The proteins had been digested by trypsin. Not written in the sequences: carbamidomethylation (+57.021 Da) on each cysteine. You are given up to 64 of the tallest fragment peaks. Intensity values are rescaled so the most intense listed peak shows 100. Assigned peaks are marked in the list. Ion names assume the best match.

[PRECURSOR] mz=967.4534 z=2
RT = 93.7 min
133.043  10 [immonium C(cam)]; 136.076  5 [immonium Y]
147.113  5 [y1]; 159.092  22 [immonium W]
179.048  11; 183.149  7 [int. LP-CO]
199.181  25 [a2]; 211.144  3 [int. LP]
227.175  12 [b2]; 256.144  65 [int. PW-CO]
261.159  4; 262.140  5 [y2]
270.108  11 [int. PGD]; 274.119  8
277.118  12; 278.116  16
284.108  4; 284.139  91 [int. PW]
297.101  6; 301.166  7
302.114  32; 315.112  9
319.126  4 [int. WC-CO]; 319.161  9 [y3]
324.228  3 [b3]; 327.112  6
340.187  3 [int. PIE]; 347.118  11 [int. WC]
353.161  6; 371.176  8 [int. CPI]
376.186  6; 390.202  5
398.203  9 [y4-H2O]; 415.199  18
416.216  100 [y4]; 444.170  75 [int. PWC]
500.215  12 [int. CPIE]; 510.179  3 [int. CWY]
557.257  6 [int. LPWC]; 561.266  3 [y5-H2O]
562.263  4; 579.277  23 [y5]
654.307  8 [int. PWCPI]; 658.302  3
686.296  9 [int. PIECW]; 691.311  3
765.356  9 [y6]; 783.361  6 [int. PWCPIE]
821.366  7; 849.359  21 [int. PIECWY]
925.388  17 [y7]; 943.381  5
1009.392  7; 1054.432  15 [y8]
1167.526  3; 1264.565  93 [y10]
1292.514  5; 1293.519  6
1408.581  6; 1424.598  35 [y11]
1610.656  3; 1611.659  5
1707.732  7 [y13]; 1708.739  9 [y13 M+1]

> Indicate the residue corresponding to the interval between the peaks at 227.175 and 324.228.
The residue matching the gap of 97.053 is proline (P), residue mass 97.053.

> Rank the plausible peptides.
ILPWCPIECWYPGDK - confident, 99%